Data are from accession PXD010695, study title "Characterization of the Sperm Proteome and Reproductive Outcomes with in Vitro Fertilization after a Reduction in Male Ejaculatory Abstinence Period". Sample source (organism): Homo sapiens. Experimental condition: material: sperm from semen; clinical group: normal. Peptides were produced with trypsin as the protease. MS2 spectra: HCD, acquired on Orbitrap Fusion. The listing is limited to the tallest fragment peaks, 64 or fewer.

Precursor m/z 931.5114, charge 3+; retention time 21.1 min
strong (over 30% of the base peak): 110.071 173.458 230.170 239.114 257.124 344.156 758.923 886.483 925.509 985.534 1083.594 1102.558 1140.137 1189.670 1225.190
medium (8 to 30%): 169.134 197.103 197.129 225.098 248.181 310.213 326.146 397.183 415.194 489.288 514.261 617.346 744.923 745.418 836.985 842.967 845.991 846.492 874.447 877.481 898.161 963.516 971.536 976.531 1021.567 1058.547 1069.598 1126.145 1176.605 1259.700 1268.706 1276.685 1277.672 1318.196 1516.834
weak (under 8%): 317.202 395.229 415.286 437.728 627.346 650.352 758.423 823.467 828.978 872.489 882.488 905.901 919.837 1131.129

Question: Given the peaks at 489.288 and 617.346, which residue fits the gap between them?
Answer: Between the peaks lies a gap of 128.058, matching glutamine (Q), for which the residue mass is 128.059.

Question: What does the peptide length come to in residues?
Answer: It contains 23 residues.

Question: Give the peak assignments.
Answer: 257.124 is y2; 344.156 is y3; 415.194 is y4; 514.261 is y5; 627.346 is y6; 823.467 is y8; 1021.567 is y10; 1276.685 is y13; 845.991 is y15(2+); 317.202 is b1; 489.288 is b3; 617.346 is b4; 874.447 is b6; 1102.558 is b8; 1516.834 is b10; 758.923 is b10(2+); 842.967 is b12(2+); 886.483 is b13(2+); 985.534 is b15(2+); 1083.594 is b17(2+); 1140.137 is b18(2+); 1189.670 is b19(2+); 1225.190 is b20(2+); 1268.706 is b21(2+); 239.114 is y2-H2O; 326.146 is y3-H2O; 397.183 is y4-H2O; 836.985 is y15-H2O(2+); 877.481 is b13-H2O(2+); 976.531 is b15-H2O(2+); 1131.129 is b18-H2O(2+); 1259.700 is b21-H2O(2+); 925.509 is prec-H2O(3+); 169.134 is internal PV-CO; 197.103 is internal SH-CO; 197.129 is internal PV; 225.098 is internal SH; 310.213 is internal PVI; 395.229 is internal PTPV; 415.286 is internal GK[TMT6plex]; 110.071 is Imm-H; 230.170 is whole tag; 846.492 is y15(2+) iso1

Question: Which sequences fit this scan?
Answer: [TMT6plex]-STAQQELDGK[TMT6plex]PASPTPVIVASHT, probability 99%

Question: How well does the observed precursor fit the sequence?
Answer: Error in ppm: +0.1 (calculated m/z 931.5113).

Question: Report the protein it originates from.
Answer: Coatomer subunit beta' (COPB2, P35606), residues 847 to 869.

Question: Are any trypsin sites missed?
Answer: Missed cleavages: none.